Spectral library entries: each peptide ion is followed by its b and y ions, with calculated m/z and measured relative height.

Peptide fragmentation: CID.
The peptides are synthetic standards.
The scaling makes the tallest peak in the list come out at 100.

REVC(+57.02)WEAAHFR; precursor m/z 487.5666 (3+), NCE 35
1) 175.119	4 (y1)
2) 193.113	1 (b3++)
3) 230.127	18 (y3++)
4) 265.645	10 (y4++)
5) 273.129	1 (b4++)
6) 286.151	3 (b2)
7) 301.164	19 (y5++)
8) 322.187	25 (y2)
9) 365.685	3 (y6++)
10) 366.168	12 (b5++)
11) 385.219	18 (b3)
12) 430.690	17 (b6++)
13) 458.725	4 (y7++)
14) 459.246	51 (y3)
15) 466.208	9 (b7++)
16) 501.727	2 (b8++)
17) 530.283	56 (y4)
18) 538.740	5 (y8++)
19) 545.250	67 (b4)
20) 570.256	16 (b9++)
21) 588.274	1 (y9++)
22) 601.320	100 (y5)
23) 643.790	5 (b10++)
24) 652.796	4 (y10++)
25) 730.363	28 (y6)
26) 731.329	55 (b5)
27) 860.372	25 (b6)
28) 916.442	4 (y7)
29) 931.409	11 (b7)
30) 1002.446	8 (b8)
31) 1076.473	1 (y8)
32) 1175.542	1 (y9)

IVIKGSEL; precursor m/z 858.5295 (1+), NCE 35
1) 261.145	1 (y2)
2) 326.244	10 (b3)
3) 348.177	1 (y3)
4) 405.198	1 (y4)
5) 454.339	11 (b4)
6) 511.360	18 (b5)
7) 533.293	90 (y5)
8) 598.392	28 (b6)
9) 646.377	81 (y6)
10) 727.435	100 (b7)
11) 745.445	10 (y7)

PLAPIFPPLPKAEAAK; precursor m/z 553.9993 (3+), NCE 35
1) 209.618	1 (y4++)
2) 211.144	51 (b2)
3) 218.150	1 (y2)
4) 245.137	1 (y5++)
5) 282.181	66 (b3)
6) 289.187	4 (y3)
7) 309.184	1 (y6++)
8) 379.234	2 (b4)
9) 414.253	1 (y8++)
10) 418.230	1 (y4)
11) 462.779	2 (y9++)
12) 489.267	1 (y5)
13) 492.318	7 (b5)
14) 511.306	100 (y10++)
15) 584.840	46 (y11++)
16) 586.366	1 (b11++)
17) 617.362	1 (y6)
18) 621.884	1 (b12++)
19) 639.386	33 (b6)
20) 641.382	17 (y12++)
21) 686.405	4 (b13++)
22) 714.414	17 (y7)
23) 721.924	1 (b14++)
24) 736.439	3 (b7)
25) 757.443	1 (b15++)
26) 781.969	34 (y15++)
27) 827.499	1 (y8)
28) 833.492	1 (b8)
29) 924.551	12 (y9)
30) 946.576	4 (b9)
31) 1021.604	37 (y10)
32) 1168.672	3 (y11)
33) 1242.761	1 (b12)
34) 1281.757	1 (y12)
35) 1378.809	1 (y13)

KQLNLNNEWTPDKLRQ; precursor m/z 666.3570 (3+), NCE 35
1) 257.161	2 (b2)
2) 272.682	4 (y4++)
3) 299.190	1 (b5++)
4) 303.178	3 (y2)
5) 330.195	1 (y5++)
6) 356.211	1 (b6++)
7) 370.245	5 (b3)
8) 378.722	27 (y6++)
9) 413.233	2 (b7++)
10) 416.262	7 (y3)
11) 429.246	14 (y7++)
12) 477.754	5 (b8++)
13) 484.288	3 (b4)
14) 522.285	19 (y8++)
15) 544.357	18 (y4)
16) 570.793	5 (b9++)
17) 597.372	4 (b5)
18) 621.317	14 (b10++)
19) 643.828	11 (y10++)
20) 659.383	5 (y5)
21) 700.849	14 (y11++)
22) 711.415	3 (b6)
23) 727.357	1 (b12++)
24) 756.436	79 (y6)
25) 757.392	43 (y12++)
26) 791.405	3 (b13++)
27) 814.413	27 (y13++)
28) 825.458	5 (b7)
29) 847.947	1 (b14++)
30) 857.484	25 (y7)
31) 870.955	80 (y14++)
32) 925.997	63 (b15++)
33) 934.984	100 (y15++)
34) 954.500	22 (b8)
35) 1043.563	9 (y8)
36) 1140.580	5 (b9)
37) 1172.606	1 (y9)
38) 1241.627	7 (b10)
39) 1286.649	1 (y10)
40) 1338.680	1 (b11)
41) 1400.692	1 (y11)
42) 1453.707	2 (b12)
43) 1513.776	1 (y12)
44) 1627.819	1 (y13)

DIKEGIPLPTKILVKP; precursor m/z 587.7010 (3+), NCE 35
1) 229.118	2 (b2)
2) 244.166	2 (y2)
3) 272.142	1 (b5++)
4) 285.205	1 (y5++)
5) 328.684	1 (b6++)
6) 343.234	1 (y3)
7) 349.252	1 (y6++)
8) 357.213	1 (b3)
9) 377.211	13 (b7++)
10) 433.753	2 (b8++)
11) 448.302	17 (y8++)
12) 456.318	2 (y4)
13) 482.279	1 (b9++)
14) 486.256	5 (b4)
15) 532.803	1 (b10++)
16) 553.371	13 (y10++)
17) 569.402	6 (y5)
18) 596.850	1 (b11++)
19) 609.913	1 (y11++)
20) 638.424	20 (y12++)
21) 653.392	6 (b12++)
22) 656.361	19 (b6)
23) 697.497	2 (y6)
24) 702.945	23 (y13++)
25) 709.935	13 (b13++)
26) 753.414	2 (b7)
27) 759.469	32 (b14++)
28) 766.992	14 (y14++)
29) 798.545	2 (y7)
30) 823.516	100 (b15++)
31) 823.534	100 (y15++)
32) 866.498	12 (b8)
33) 895.598	17 (y8)
34) 963.551	1 (b9)
35) 1008.682	1 (y9)
36) 1064.599	1 (b10)
37) 1105.734	1 (y10)
38) 1192.694	1 (b11)
39) 1218.818	1 (y11)
40) 1305.778	1 (b12)
41) 1418.862	1 (b13)
42) 1517.930	1 (b14)